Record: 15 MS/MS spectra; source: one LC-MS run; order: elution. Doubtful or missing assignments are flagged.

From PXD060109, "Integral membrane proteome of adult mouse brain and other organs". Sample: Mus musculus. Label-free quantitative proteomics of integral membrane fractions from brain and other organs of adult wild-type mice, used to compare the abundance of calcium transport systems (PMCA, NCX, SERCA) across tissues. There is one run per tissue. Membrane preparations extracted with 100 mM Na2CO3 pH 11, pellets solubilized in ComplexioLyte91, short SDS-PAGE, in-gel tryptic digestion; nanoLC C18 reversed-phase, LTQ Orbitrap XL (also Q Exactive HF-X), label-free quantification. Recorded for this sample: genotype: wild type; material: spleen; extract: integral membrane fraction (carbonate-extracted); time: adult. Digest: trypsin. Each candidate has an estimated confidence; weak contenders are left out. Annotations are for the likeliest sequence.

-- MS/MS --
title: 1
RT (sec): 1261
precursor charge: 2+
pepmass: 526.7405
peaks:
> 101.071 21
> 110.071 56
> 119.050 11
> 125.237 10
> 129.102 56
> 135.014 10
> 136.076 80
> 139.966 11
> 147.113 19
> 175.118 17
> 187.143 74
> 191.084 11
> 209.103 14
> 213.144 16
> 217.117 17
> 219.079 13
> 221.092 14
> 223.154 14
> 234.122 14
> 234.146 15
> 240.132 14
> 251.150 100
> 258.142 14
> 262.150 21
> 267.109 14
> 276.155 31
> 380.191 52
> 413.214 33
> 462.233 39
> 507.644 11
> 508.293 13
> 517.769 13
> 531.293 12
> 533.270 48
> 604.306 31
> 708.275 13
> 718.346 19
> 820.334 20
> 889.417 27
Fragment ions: 136.076 is immonium Y; 175.118 is y1; 221.092 is b2; 262.150 is y2; 462.233 is y4; 533.270 is y5; 604.306 is y6; 718.346 is y7; 889.417 is y9
Interpretation: YGNNAAAESR, 99%
Theoretical neutral mass: 1051.4683 Da | Mass error: -1.7 ppm | Bond coverage: 8 of 9 | Peptide ends: one end was not made by the enzyme

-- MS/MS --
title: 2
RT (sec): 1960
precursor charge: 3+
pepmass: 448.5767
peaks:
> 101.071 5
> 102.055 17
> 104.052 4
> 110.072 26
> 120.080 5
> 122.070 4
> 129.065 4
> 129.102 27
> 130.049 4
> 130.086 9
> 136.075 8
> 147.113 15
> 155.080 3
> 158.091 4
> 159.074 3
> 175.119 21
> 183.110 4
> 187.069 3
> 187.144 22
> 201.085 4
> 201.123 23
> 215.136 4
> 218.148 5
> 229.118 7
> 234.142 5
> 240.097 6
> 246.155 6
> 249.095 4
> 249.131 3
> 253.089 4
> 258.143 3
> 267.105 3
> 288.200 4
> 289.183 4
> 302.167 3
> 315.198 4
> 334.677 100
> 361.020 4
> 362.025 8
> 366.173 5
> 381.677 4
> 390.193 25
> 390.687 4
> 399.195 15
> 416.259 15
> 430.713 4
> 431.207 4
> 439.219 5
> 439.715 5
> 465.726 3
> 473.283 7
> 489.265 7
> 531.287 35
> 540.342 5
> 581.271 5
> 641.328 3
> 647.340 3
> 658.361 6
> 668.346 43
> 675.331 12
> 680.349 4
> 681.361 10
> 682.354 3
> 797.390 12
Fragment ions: 101.071 is immonium Q; 102.055 is immonium E; 129.102 is y1-H2O; 130.086 is y1-NH3; 147.113 is y1; 201.123 is y2-NH3; 218.148 is y2; 289.183 is y3; 489.265 is y5; 540.342 is b5; 675.331 is y7
Interpretation: KIVQAEGEAEAAK, 80%

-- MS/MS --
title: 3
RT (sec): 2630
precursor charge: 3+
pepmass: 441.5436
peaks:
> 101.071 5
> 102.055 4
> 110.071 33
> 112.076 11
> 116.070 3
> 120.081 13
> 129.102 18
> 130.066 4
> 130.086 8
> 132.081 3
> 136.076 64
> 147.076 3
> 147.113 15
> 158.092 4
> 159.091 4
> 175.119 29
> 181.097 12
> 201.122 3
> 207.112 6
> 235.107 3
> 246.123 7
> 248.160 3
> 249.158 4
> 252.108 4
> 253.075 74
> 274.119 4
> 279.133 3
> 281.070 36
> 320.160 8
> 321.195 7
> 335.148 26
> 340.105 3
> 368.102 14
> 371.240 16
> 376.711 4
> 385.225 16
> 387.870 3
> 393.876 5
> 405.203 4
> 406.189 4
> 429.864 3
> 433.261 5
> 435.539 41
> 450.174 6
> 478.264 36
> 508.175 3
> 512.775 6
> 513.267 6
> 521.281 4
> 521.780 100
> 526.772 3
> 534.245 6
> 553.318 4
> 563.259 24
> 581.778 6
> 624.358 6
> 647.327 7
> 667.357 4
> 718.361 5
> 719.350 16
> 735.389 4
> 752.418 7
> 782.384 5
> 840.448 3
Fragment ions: 101.071 is immonium Q; 110.071 is immonium H; 158.092 is y1-NH3; 159.091 is immonium W; 175.119 is y1; 246.123 is internal SW-CO; 253.075 is a2; 274.119 is internal SW; 281.070 is b2; 321.195 is y5 2+; 340.105 is a3; 368.102 is b3; 371.240 is y3; 376.711 is y6-NH3 2+; 385.225 is y6 2+; 393.876 is y9 3+; 435.539 is p-H2O 3+; 478.264 is y7 2+; 512.775 is y8-H2O 2+; 513.267 is y8-NH3 2+; 521.780 is y8 2+; 624.358 is y5-NH3; 752.418 is y6-NH3
Interpretation: C(+39.99)HSWQNRPVR, 75%

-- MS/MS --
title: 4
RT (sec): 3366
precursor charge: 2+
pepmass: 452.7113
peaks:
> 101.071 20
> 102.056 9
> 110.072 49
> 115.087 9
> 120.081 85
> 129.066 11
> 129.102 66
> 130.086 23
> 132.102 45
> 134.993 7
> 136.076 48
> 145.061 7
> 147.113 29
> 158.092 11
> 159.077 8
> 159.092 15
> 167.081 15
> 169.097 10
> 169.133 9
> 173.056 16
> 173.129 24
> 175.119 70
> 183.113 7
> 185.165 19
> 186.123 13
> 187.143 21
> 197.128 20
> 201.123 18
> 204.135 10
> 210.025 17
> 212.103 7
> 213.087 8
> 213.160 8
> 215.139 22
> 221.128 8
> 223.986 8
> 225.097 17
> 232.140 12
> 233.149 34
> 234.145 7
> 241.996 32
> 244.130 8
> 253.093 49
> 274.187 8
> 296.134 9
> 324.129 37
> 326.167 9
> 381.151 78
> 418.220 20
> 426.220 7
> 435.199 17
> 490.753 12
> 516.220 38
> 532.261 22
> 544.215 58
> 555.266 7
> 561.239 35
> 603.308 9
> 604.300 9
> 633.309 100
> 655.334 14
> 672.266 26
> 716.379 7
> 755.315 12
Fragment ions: 101.071 is immonium Q; 110.072 is immonium H; 132.102 is y1; 136.076 is immonium Y; 215.139 is y2-H2O; 225.097 is a2; 233.149 is y2; 253.093 is b2; 296.134 is a3; 324.129 is b3; 381.151 is b4; 516.220 is a5; 544.215 is b5; 672.266 is b6; 755.315 is b7-H2O
Interpretation: (+27.99)-SHAGYQTI, 65%; alternatively S(+27.99)HAGYQTI, 20%
Same sequence; the site is what is uncertain.

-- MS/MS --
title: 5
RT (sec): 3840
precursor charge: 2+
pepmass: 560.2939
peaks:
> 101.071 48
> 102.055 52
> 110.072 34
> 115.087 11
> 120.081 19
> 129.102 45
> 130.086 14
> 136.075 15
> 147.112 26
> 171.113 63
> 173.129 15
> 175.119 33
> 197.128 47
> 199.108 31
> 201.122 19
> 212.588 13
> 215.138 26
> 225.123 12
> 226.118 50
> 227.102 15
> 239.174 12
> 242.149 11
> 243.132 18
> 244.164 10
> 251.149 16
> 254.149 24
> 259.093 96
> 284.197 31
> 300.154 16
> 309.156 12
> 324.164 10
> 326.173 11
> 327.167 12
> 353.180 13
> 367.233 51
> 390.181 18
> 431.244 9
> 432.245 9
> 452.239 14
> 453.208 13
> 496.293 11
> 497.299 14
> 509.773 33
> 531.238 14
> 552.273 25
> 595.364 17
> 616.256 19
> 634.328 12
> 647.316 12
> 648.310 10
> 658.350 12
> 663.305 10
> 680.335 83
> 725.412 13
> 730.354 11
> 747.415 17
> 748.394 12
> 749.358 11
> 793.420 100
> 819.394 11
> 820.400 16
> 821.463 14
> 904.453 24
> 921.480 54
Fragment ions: 101.071 is immonium Q; 136.075 is immonium Y; 171.113 is a2; 175.119 is y1; 199.108 is b2; 309.156 is b3-H2O; 327.167 is b3; 452.239 is y7-H2O 2+; 453.208 is y3; 509.773 is y8 2+; 552.273 is y4; 663.305 is y5-NH3; 680.335 is y5; 793.420 is y6; 904.453 is y7-NH3; 921.480 is y7
Interpretation: TPQIQVYS(+27.99)R, 90%
Theoretical neutral mass: 1118.5720 Da | Mass error: +1.1 ppm | Bond coverage: 7 of 8

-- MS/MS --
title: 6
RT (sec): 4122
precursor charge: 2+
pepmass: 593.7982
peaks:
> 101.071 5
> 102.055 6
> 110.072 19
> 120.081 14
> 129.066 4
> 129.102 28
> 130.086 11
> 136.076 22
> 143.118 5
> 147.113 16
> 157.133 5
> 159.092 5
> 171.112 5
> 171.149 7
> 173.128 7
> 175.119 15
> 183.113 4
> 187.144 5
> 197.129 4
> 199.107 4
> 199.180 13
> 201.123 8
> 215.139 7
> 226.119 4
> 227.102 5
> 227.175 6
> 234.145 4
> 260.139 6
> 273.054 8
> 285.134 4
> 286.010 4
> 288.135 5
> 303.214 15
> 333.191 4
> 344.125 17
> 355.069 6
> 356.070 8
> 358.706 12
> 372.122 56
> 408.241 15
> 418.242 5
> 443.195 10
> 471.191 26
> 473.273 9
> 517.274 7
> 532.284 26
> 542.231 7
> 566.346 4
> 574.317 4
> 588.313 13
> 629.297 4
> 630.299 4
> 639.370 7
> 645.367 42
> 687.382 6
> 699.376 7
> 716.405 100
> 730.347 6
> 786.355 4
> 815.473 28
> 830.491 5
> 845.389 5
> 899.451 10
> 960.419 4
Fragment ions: 102.055 is immonium E; 129.102 is y1-H2O; 130.086 is y1-NH3; 143.118 is internal VA-CO; 147.113 is y1; 171.112 is internal VA; 273.054 is b2; 303.214 is y2; 344.125 is a3; 358.706 is y6 2+; 372.122 is b3; 408.241 is y7 2+; 418.242 is y3; 443.195 is a4; 471.191 is b4; 532.284 is y4; 542.231 is b5; 645.367 is y5; 699.376 is y6-NH3; 716.405 is y6; 815.473 is y7
Interpretation: C(+39.99)EVVALNDRK, 75%

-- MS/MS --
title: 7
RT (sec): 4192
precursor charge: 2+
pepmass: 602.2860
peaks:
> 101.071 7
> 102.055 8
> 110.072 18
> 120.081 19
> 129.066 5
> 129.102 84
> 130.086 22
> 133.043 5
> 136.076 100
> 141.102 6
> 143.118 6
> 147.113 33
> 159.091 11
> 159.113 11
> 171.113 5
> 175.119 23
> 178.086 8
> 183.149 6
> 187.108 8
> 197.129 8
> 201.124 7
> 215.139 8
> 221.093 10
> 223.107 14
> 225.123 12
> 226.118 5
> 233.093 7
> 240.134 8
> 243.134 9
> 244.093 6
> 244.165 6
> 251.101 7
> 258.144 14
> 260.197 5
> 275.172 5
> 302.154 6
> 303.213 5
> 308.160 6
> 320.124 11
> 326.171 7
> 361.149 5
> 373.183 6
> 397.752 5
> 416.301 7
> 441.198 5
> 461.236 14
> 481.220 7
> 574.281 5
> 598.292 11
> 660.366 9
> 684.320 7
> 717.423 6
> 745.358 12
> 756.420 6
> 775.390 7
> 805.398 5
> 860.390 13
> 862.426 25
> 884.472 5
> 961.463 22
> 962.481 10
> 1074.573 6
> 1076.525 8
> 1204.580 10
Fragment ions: 102.055 is immonium E; 110.072 is immonium H; 120.081 is immonium F; 129.102 is y1-H2O; 130.086 is y1-NH3; 147.113 is y1; 215.139 is a2; 225.123 is b2-H2O; 243.134 is b2; 258.144 is y2-H2O; 326.171 is b3-H2O; 373.183 is y6 2+; 441.198 is b4-H2O; 461.236 is y4; 481.220 is y8 2+; 598.292 is y5; 745.358 is y6; 860.390 is y7
Interpretation: (+27.99)-LTTDFHNAEK, 80%; alternatively LT(+27.99)TDFHNAEK, 5%
Same sequence; the site is what is uncertain.

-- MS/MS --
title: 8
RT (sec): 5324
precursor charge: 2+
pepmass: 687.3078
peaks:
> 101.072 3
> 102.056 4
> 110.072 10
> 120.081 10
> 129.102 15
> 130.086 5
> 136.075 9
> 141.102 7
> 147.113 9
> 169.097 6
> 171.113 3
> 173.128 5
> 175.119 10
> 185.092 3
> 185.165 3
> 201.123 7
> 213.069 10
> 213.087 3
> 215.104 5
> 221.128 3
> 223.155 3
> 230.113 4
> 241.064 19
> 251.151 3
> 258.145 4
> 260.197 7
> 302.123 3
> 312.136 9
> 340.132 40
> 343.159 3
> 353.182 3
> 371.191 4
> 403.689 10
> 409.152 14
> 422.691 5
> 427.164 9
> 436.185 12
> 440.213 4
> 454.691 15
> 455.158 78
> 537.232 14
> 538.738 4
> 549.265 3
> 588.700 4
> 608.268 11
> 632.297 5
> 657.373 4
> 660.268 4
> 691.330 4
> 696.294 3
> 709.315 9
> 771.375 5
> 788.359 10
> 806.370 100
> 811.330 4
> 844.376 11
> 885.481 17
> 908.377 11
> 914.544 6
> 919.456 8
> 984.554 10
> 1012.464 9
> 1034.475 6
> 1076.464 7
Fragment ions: 102.056 is immonium E; 129.102 is y1-H2O; 130.086 is y1-NH3; 147.113 is y1; 213.069 is a2; 215.104 is internal VD; 241.064 is b2; 258.145 is y2-H2O; 312.136 is a3; 340.132 is b3; 371.191 is internal PTAT; 403.689 is y7 2+; 427.164 is a4; 436.185 is y3; 455.158 is b4; 537.232 is y4; 608.268 is y5; 660.268 is internal PTATC(+57.02)E; 709.315 is y6; 788.359 is y7-H2O; 806.370 is y7; 919.456 is y8; 1034.475 is y9
Interpretation: C(+39.99)PVDLPTATC(+57.02)EK, 75%

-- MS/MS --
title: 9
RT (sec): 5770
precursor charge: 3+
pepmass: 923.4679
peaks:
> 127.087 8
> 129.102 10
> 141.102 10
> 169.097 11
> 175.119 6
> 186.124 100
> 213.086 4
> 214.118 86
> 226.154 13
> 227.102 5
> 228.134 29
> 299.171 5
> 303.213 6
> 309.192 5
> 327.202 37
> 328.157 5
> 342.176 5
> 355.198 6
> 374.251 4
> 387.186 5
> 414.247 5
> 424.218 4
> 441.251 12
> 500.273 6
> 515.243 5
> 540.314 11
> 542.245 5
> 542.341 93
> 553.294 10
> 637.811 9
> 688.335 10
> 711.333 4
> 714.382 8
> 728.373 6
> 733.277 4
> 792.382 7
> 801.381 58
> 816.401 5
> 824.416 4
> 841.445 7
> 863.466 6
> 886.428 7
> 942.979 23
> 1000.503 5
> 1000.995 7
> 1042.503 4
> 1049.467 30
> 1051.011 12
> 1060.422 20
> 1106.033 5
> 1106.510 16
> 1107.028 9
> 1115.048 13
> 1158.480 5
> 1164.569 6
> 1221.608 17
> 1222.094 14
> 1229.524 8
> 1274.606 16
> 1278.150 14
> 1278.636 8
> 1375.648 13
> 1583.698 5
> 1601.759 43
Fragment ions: 129.102 is y1-H2O; 141.102 is internal PA-CO; 169.097 is internal PA; 186.124 is a2; 213.086 is internal DP; 214.118 is b2; 226.154 is internal PK; 227.102 is internal PE; 228.134 is internal IN; 303.213 is y2; 309.192 is b3-H2O; 327.202 is b3; 342.176 is internal NVQ; 374.251 is y3; 387.186 is internal TDLG; 424.218 is b4-NH3; 441.251 is b4; 540.314 is b5; 542.341 is y5; 553.294 is internal PETPK; 637.811 is y12 2+; 688.335 is y13 2+; 714.382 is y7; 792.382 is y15-H2O 2+; 801.381 is y15 2+; 886.428 is y17 2+; 942.979 is y18 2+; 1000.503 is y19 2+; 1000.995 is y19 2+ isotope; 1042.503 is y20-NH3 2+; 1049.467 is y10; 1051.011 is y20 2+; 1106.033 is y21-H2O 2+; 1115.048 is y21 2+; 1164.569 is y22 2+; 1221.608 is y23 2+; 1274.606 is y12; 1278.150 is y24 2+; 1375.648 is y13; 1601.759 is y15
Interpretation: NVINVQTDLGIPETPKPSC(+47.98)GDPAARK, 85%
Theoretical neutral mass: 2767.3811 Da | Mass error: +0.3 ppm | Bond coverage: 16 of 25

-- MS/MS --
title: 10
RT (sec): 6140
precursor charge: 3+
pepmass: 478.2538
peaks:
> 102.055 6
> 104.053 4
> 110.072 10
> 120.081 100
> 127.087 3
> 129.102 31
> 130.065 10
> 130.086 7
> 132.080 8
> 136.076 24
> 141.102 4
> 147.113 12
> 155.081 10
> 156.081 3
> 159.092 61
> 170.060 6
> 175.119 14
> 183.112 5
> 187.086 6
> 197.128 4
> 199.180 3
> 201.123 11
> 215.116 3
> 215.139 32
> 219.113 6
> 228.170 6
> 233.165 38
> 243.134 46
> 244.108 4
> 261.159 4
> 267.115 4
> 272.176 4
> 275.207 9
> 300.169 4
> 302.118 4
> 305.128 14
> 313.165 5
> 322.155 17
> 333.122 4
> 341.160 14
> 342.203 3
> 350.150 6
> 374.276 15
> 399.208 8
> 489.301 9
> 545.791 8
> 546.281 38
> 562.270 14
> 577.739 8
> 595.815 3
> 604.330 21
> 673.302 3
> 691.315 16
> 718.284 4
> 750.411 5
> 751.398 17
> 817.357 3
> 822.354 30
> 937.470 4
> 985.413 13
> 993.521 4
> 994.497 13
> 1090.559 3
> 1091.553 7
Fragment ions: 102.055 is immonium E; 120.081 is immonium F; 127.087 is internal PG-CO; 129.102 is y1-H2O; 130.086 is y1-NH3; 147.113 is y1; 155.081 is internal PG; 159.092 is immonium W; 197.128 is internal VP; 215.139 is a2; 228.170 is internal VK; 243.134 is b2; 244.108 is internal GW; 275.207 is y2; 341.160 is internal PGW; 342.203 is b3; 374.276 is y3; 489.301 is y4; 546.281 is y9 2+; 595.815 is y10 2+; 604.330 is y5; 718.284 is internal PGWFN(+0.98)D; 751.398 is y6; 937.470 is y7; 994.497 is y8; 1091.553 is y9
Interpretation: IEVPGWFN(+0.98)DVKK, 99%
Theoretical neutral mass: 1431.7398 Da | Mass error: -0.2 ppm | Bond coverage: 10 of 11

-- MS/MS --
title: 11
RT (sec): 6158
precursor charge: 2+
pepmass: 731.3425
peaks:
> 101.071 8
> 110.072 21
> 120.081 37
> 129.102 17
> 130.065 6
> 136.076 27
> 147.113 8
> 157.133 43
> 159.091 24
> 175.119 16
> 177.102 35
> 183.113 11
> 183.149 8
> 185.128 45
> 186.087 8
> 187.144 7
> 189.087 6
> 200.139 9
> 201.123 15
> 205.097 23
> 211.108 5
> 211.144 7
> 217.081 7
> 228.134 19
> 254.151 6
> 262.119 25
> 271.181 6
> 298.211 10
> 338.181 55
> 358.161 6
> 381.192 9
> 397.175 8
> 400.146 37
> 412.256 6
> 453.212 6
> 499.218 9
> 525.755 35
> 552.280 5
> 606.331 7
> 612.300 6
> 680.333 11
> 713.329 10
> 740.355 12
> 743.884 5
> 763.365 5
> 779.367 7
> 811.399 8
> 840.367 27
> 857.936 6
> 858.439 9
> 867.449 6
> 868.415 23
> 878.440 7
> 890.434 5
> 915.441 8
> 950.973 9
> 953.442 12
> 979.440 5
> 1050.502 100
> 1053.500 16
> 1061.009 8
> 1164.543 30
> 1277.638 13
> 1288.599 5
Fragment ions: 101.071 is immonium Q; 110.072 is immonium H; 120.081 is immonium F; 177.102 is a2; 186.087 is internal GAG; 205.097 is b2; 262.119 is b3; 400.146 is y3; 499.218 is y4; 612.300 is y5; 740.355 is y7; 811.399 is y8; 868.415 is y9; 979.440 is y10-NH3; 1053.500 is y11
Interpretation: GFGFGQGAGALVHS(+27.99)E, 75%

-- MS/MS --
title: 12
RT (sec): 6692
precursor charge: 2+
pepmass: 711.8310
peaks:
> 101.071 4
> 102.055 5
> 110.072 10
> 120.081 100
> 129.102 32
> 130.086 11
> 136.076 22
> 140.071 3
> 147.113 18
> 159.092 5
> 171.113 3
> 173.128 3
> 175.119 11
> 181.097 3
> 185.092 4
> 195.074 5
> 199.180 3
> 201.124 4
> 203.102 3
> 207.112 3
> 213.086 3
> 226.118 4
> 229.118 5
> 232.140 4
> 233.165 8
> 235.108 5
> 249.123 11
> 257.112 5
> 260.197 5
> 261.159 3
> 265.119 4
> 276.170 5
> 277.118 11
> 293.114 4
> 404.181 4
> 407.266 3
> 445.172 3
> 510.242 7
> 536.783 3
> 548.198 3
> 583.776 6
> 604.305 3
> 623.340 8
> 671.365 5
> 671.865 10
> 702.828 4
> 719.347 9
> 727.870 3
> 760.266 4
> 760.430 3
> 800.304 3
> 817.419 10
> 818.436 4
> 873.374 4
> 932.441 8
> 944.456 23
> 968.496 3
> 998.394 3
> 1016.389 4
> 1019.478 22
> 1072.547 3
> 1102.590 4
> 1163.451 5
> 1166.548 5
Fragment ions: 102.055 is immonium E; 110.072 is immonium H; 120.081 is immonium F; 129.102 is y1-H2O; 130.086 is y1-NH3; 147.113 is y1; 207.112 is internal FS-CO; 229.118 is a2; 233.165 is internal LF-CO; 235.108 is internal FS; 249.123 is internal EF-CO; 257.112 is b2; 260.197 is y2; 261.159 is internal LF; 277.118 is internal EF; 404.181 is b3; 407.266 is y3; 510.242 is y9 2+; 583.776 is y10 2+; 623.340 is y5; 702.828 is p-H2O 2+; 817.419 is y7; 932.441 is y8; 1016.389 is b9; 1019.478 is y9; 1163.451 is b10; 1166.548 is y10
Interpretation: (+27.99)-DLFSDGHSEFLK, 85%
Theoretical neutral mass: 1421.6463 Da | Mass error: +0.8 ppm | Bond coverage: 8 of 11

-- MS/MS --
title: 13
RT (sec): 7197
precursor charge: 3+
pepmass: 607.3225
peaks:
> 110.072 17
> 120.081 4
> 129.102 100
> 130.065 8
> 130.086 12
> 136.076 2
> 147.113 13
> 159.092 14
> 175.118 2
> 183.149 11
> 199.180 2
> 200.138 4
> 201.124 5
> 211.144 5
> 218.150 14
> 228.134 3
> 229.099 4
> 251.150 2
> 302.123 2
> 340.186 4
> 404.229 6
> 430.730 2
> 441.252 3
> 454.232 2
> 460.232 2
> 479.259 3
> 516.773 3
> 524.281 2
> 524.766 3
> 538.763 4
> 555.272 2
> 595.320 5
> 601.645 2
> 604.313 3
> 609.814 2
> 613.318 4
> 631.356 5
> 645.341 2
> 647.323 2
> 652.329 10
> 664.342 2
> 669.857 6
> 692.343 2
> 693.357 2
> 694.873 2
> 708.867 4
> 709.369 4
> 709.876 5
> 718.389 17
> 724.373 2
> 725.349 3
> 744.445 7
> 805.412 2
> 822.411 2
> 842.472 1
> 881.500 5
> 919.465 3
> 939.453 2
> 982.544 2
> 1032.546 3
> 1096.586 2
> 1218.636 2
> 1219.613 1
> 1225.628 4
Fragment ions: 110.072 is immonium H; 129.102 is y1-H2O; 130.086 is y1-NH3; 147.113 is y1; 159.092 is immonium W; 183.149 is internal PL-CO; 200.138 is y2-H2O; 201.124 is y2-NH3; 211.144 is internal PL; 218.150 is y2; 228.134 is internal LN; 229.099 is a2; 251.150 is internal HL; 340.186 is internal PLE; 404.229 is y3; 441.252 is y7 2+; 454.232 is internal PLEN; 479.259 is y12 3+; 538.763 is b9 2+; 595.320 is b5; 601.645 is p-NH3 3+; 604.313 is y10-H2O 2+; 613.318 is y10 2+; 631.356 is y5; 652.329 is b11 2+; 669.857 is y11 2+; 708.867 is b12 2+; 709.369 is b12 2+ isotope; 709.876 is y12-NH3 2+; 718.389 is y12 2+; 724.373 is b6; 744.445 is y6; 881.500 is y7; 939.453 is b8; 982.544 is y8; 1096.586 is y9; 1225.628 is y10
Interpretation: C(+39.99)LKPLENTHLNLWAK, 70%

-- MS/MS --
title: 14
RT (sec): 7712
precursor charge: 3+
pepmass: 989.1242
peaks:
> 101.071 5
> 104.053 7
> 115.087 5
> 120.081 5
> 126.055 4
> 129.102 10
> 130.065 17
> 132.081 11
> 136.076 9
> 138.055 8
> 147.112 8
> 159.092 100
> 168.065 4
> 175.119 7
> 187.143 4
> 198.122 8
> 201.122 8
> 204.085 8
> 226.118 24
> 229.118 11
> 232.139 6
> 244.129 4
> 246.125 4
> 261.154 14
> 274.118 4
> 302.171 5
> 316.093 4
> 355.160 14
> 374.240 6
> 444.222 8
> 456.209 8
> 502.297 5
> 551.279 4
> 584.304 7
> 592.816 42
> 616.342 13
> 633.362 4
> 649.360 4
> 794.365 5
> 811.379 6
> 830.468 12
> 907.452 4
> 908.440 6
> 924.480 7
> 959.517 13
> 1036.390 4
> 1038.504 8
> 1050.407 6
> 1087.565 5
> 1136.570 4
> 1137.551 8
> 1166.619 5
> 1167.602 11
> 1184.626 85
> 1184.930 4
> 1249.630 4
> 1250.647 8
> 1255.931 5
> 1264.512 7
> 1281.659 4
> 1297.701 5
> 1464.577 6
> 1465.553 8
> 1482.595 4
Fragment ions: 101.071 is immonium Q; 104.053 is immonium M; 129.102 is y1-H2O; 147.112 is y1; 159.092 is immonium W; 198.122 is internal PQ-CO; 201.122 is a2; 226.118 is internal PQ; 229.118 is b2; 244.129 is y2-NH3; 246.125 is internal SW-CO; 261.154 is y2; 274.118 is internal SW; 355.160 is internal PQE; 374.240 is y3; 456.209 is internal PQET; 502.297 is y4; 584.304 is y10-NH3 2+; 592.816 is y10 2+; 616.342 is y5; 649.360 is y11 2+; 830.468 is y7; 959.517 is y8; 1050.407 is b10; 1087.565 is y9; 1137.551 is y19 2+; 1166.619 is y10-H2O; 1167.602 is y10-NH3; 1184.626 is y10; 1264.512 is b12; 1297.701 is y11; 1464.577 is b14-H2O; 1465.553 is b14-NH3; 1482.595 is b14
Interpretation: VEMGTSSQN(+0.98)DVDMSWIPQETLNQINK, 85%; alternatively VEMGTSSQ(+0.98)NDVDMSWIPQETLNQINK, 10%
Same sequence; the site is what is uncertain.
Theoretical neutral mass: 2964.3481 Da | Mass error: +0.9 ppm | Bond coverage: 15 of 25

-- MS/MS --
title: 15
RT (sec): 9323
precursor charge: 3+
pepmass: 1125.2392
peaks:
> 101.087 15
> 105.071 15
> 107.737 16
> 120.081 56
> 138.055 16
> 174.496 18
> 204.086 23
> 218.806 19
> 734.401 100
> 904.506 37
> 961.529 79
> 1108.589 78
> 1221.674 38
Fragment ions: 120.081 is immonium F; 734.401 is y5; 904.506 is y7; 961.529 is y8; 1108.589 is y9; 1221.674 is y10
Interpretation: STFSFWSGLYSEVEGTFILLFGGIPYLWR picked at isotope +1, 60%